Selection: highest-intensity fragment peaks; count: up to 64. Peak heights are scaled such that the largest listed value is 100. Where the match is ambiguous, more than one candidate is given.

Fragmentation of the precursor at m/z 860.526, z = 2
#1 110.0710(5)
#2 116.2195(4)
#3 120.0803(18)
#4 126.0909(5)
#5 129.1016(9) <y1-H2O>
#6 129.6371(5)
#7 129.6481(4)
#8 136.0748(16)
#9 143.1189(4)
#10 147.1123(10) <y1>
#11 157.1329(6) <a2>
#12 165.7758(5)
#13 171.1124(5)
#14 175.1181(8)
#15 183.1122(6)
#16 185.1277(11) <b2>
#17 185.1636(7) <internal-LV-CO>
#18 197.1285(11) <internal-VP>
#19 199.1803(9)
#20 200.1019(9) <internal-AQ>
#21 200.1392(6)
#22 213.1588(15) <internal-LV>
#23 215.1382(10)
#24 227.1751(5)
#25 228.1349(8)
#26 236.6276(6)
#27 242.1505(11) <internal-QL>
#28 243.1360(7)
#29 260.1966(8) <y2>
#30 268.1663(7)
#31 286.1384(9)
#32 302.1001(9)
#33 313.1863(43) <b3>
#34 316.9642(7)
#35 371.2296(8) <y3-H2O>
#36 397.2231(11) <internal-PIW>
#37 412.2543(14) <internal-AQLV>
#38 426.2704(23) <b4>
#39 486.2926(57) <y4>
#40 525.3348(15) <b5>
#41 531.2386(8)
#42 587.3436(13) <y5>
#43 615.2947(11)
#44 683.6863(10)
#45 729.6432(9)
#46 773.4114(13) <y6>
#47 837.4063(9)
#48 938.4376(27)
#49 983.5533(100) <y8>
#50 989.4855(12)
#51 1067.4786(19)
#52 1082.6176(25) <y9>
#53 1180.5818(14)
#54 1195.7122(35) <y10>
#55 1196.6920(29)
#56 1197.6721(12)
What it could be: {"LAQLVIVPIWTPELK": "50%", "IAQLVIVPIWTPELK": "50%"}
The I/L forms fit the peaks equally well.

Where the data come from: The sample is from Staphylococcus aureus. Protein digestion was performed with trypsin. Acquisition was done on Orbitrap Fusion Lumos.